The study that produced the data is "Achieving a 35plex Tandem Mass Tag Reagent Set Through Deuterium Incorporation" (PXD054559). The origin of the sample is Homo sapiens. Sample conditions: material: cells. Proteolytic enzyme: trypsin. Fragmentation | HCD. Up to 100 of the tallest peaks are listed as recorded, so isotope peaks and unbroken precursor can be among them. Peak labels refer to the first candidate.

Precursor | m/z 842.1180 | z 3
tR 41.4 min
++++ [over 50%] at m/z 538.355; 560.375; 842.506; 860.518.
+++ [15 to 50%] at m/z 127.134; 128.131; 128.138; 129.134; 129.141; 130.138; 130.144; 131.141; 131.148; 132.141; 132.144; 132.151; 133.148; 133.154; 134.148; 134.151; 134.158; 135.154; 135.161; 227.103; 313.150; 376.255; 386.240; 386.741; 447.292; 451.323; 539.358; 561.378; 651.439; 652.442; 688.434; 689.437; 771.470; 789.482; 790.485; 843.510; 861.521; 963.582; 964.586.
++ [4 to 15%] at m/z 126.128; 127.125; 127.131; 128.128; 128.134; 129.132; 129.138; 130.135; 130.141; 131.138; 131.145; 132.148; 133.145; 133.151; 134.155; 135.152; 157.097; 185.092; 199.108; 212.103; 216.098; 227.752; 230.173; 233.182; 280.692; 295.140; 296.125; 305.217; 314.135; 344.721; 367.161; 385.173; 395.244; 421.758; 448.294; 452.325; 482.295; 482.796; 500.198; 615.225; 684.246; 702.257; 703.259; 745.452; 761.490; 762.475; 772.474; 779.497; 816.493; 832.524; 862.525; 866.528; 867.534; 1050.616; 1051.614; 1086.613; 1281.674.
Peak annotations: 126.13 reporter, 127.13 reporter, 127.13 reporter, 127.13 reporter, 128.13 reporter, 128.13 reporter, 128.13 reporter, 128.14 reporter, 129.13 reporter, 129.13 reporter, 129.14 reporter, 129.14 reporter, 130.14 reporter, 130.14 reporter, 130.14 reporter, 130.14 reporter, 131.14 reporter, 131.14 reporter, 131.15 reporter, 131.15 reporter, 132.14 reporter, 132.14 reporter, 132.15 reporter, 132.15 reporter, 133.15 reporter, 133.15 reporter, 133.15 reporter, 133.15 reporter, 134.15 reporter, 134.15 reporter, 134.16 reporter, 134.16 reporter, 135.15 reporter, 135.15 reporter, 135.16 reporter, 157.10 internal SP-28, 185.09 internal SP, 199.11 internal PE-28, 216.10 internal SQ, 227.10 internal PE, 295.14 internal PSQ-18, 296.13 internal PES-18, 305.22 whole tag, 313.15 internal PSQ, 314.14 internal PES, 376.26 b1, 385.17 internal APES, 447.29 b2, 448.29 b2 isotope, 451.32 y1, 452.33 y1 isotope, 482.30 y6^2, 482.80 y6^2 isotope, 500.20 internal PESAD, 538.36 y2, 539.36 y2 isotope, 560.38 b3, 561.38 b3 isotope, 615.23 internal PESADD, 651.44 y3, 652.44 y3 isotope, 688.43 b4, 689.44 b4 isotope, 761.49 y4-18, 762.48 y4-17, 771.47 b5-18, 772.47 b5-18 isotope, 779.50 y4, 789.48 b5, 790.49 b5 isotope, 832.52 a6, 860.52 b6, 861.52 b6 isotope, 862.53 b6 2nd isotope, 866.53 y5, 867.53 y5 isotope, 963.58 y6, 964.59 y6 isotope, 1050.62 y7, 1051.61 y7 isotope, 1086.61 b8
Suggested sequence: [+304.2071]-AALQTAPESADDSPSQLSK[+304.2071]
Certainty: 0.99
Modifications: a TMTpro tag on the N-terminus and a TMTpro tag on K19 | Matched intensity: 88% | Bonds covered: 14 of 18 | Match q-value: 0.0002 | Source protein: Forkhead box protein O3 (FOXO3, O43524) | Species: Homo sapiens | Neutral mass: 2523.332 Da | Order not shown by the fragments: P7-E8, S9-D12